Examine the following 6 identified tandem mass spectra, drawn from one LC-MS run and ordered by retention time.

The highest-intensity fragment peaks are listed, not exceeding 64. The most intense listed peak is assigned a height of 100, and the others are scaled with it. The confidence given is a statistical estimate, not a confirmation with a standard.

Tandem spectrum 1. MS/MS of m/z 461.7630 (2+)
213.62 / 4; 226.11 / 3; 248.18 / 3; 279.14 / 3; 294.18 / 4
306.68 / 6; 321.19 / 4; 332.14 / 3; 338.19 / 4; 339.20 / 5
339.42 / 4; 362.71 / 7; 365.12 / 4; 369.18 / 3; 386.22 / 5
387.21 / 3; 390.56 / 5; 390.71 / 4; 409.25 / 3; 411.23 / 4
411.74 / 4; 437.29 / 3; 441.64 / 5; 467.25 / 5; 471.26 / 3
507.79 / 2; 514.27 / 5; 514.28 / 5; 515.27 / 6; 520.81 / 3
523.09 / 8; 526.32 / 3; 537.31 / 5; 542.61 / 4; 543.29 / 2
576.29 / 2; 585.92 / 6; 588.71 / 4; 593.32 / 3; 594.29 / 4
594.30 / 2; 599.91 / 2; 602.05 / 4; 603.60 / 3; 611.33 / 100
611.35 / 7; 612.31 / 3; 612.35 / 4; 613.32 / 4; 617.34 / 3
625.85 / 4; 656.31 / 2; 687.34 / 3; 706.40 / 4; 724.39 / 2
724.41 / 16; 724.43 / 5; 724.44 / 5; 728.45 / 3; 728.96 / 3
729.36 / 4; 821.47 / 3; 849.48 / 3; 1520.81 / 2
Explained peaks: y3 at 386.22, y4 at 514.28, y5 at 611.33, y6 at 724.41, y6++ at 362.71, y7 at 821.47, b4 at 409.25, b5 at 537.31, y5-NH3 at 594.30, b3-H2O at 294.18, b6-NH3 at 617.34
Candidates:
1) TPLPQPNR (confidence 99%)
Chemical formula: C40H67N13O12
Intensity explained: 43%
Protein's organism: Mus musculus
Residues the ladder does not order: P6-R8

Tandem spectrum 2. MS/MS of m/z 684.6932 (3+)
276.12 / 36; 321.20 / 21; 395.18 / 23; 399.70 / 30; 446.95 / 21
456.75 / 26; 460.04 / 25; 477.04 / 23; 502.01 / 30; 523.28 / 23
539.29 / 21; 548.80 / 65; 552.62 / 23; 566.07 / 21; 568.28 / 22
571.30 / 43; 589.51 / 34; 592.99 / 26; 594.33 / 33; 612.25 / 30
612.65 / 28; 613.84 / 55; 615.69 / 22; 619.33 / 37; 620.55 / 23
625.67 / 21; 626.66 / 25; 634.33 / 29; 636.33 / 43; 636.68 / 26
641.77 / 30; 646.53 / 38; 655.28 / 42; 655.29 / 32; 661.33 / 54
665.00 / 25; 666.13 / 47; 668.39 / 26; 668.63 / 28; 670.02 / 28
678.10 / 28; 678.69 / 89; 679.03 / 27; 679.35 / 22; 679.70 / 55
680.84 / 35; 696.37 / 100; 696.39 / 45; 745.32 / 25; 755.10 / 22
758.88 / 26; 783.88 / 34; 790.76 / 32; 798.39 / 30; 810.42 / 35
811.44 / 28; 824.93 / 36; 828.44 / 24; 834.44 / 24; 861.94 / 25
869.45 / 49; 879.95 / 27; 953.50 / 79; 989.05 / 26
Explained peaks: y2 at 276.12, y5 at 661.33, y6 at 798.39, y6++ at 399.70, y9++ at 548.80, y14++ at 869.45, y16+++ at 636.68, b11++ at 571.30, b13++ at 696.37, b15++ at 824.93, b17++ at 953.50, b12-NH3++ at 619.33, precursor-H2O+++ at 678.69, internal-HWA at 395.18
Candidates:
1) SGAVQLREDGKIHWAKEQ (confidence 90%)
Chemical formula: C89H142N28O28
Intensity explained: 32%
Protein's organism: Mus musculus
Residues the ladder does not order: S1-G2, A3-V4, Q5-D9, G10-K11, W14-A15

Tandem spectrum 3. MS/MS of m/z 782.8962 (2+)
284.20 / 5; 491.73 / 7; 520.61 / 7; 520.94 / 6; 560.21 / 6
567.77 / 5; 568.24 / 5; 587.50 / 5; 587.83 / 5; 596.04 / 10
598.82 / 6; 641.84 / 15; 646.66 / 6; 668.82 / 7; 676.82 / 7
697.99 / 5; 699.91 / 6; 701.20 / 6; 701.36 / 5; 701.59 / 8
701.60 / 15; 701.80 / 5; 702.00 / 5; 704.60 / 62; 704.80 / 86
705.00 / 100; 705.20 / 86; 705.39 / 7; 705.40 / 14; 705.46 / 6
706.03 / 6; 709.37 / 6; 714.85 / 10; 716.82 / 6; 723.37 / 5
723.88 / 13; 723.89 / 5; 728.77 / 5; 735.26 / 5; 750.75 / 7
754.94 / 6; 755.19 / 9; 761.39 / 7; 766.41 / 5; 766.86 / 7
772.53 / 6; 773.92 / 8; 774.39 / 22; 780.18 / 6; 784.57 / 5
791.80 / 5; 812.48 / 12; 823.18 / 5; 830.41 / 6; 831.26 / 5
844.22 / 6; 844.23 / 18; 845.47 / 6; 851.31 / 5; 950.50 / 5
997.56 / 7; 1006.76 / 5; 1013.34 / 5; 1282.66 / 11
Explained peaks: y5 at 568.24, y12++ at 676.82, b3 at 284.20, b7 at 812.48, b9 at 997.56, b12 at 1282.66, b12++ at 641.84, b13++ at 723.37, b13-NH3++ at 714.85, precursor-NH3++ at 774.39
Candidates:
1) VLAPRFQGQNGNYT (confidence 90%)
Chemical formula: C69H105N21O21
Intensity explained: 13%
Protein's organism: Mus musculus
Residues the ladder does not order: V1-L2, P4-Q7, G8-Q9, N10-N12

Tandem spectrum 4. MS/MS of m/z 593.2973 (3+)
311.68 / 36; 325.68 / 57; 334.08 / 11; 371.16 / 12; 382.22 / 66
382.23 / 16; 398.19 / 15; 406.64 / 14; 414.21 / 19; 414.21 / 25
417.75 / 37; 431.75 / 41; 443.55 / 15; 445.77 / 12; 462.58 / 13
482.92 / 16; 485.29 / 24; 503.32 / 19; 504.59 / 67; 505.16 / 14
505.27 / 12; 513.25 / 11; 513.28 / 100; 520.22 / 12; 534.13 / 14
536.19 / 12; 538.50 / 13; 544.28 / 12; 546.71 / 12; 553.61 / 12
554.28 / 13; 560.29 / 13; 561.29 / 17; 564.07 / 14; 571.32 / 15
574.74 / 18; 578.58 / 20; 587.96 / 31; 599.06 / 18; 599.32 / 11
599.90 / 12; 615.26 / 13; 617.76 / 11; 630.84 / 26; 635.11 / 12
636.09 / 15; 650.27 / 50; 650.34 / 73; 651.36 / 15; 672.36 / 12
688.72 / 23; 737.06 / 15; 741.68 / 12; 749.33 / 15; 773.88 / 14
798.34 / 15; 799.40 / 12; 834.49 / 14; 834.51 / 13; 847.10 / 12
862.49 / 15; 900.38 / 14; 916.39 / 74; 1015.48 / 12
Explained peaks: y7 at 916.39, y8 at 1015.48, b4 at 414.21, b5 at 513.28, b6 at 650.34, b6++ at 325.68, b7++ at 382.22, b8 at 862.49, b8++ at 431.75, y5-H2O at 615.26, y13-H2O++ at 773.88, a5 at 485.29, a8 at 834.49, internal-PWN at 398.19, internal-PWNHD at 650.27
Candidates:
1) RGAEVHLVPWNHDFT (confidence 90%)
Chemical formula: C81H116N24O22
Intensity explained: 42%
Protein's organism: Mus musculus
Residues the ladder does not order: R1-E4, P9-T15

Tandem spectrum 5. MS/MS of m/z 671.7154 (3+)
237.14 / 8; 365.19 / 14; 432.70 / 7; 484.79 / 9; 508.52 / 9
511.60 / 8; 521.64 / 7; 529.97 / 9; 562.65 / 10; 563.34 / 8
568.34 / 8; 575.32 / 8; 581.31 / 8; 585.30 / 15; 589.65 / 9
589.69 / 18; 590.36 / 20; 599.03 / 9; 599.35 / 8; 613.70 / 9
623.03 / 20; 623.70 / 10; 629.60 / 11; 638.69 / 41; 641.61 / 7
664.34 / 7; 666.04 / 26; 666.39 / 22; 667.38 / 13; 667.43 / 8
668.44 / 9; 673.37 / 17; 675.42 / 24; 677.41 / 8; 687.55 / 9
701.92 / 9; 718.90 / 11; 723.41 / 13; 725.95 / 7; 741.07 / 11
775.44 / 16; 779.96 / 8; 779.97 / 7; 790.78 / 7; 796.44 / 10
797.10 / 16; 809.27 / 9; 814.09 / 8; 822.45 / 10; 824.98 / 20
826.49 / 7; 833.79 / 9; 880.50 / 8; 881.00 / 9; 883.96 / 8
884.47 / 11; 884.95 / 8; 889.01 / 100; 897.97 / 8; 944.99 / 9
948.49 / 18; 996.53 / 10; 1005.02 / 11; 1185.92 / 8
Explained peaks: y12++ at 718.90, y13++ at 775.44, y14++ at 824.98, y15++ at 889.01, y16+++ at 638.69, b2 at 237.14, b3 at 365.19, b10++ at 590.36, y15-NH3++ at 880.50, precursor-NH3+++ at 666.04
Candidates:
1) VHQVLYRALVSTKWLAE (confidence 90%)
Chemical formula: C94H149N25O24
Intensity explained: 32%
Protein's organism: Mus musculus
Residues the ladder does not order: Y6-V10, S11-E17

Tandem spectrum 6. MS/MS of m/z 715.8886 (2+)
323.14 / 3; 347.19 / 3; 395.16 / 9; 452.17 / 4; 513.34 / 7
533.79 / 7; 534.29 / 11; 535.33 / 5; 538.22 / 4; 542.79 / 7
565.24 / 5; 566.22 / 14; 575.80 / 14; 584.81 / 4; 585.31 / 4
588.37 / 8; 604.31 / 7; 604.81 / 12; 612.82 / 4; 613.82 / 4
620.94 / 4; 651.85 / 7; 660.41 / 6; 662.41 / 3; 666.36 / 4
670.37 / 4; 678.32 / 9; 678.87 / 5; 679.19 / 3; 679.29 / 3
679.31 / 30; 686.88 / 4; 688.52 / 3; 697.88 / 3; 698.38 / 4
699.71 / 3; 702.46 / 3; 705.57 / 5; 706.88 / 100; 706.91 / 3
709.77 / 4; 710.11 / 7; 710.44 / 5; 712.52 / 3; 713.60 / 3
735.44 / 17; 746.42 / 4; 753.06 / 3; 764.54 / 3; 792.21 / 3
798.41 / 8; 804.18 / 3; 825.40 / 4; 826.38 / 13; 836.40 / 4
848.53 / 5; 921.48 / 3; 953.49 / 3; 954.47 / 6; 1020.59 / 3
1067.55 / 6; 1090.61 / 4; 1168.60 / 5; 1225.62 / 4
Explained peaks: y4 at 347.19, y6 at 588.37, y7 at 735.44, y8 at 848.53, y11 at 1090.61, y13++ at 651.85, b10++ at 542.79, b3-H2O at 323.14, b4-NH3 at 395.16, b5-NH3 at 452.17, b6-H2O at 565.24, b6-NH3 at 566.22, b7-H2O at 678.32, b7-NH3 at 679.31, b8-H2O at 825.40, b8-NH3 at 826.38, b9-H2O at 953.49, b9-NH3 at 954.47, b10-NH3 at 1067.55, b10-H2O++ at 533.79, b11-NH3 at 1168.60, b11-NH3++ at 584.81, b12-NH3 at 1225.62, b12-H2O++ at 612.82, precursor-H2O++ at 706.88, b11-NH3++ 13C at 585.31
Candidates:
1) QPDAGNIFKITGLG (confidence 90%)
Chemical formula: C64H103N17O20
Intensity explained: 61%
Protein's organism: Mus musculus
Residues the ladder does not order: P2-D3, A4-N6, K9-I10, T11-G14

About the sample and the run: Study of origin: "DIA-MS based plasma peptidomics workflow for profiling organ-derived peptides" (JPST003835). The sample comes from Mus musculus. Recorded for this sample: material: liver; extract: endogenous peptide extract. These peptides were analyzed without prior protease digestion. Data acquired on timsTOF HT.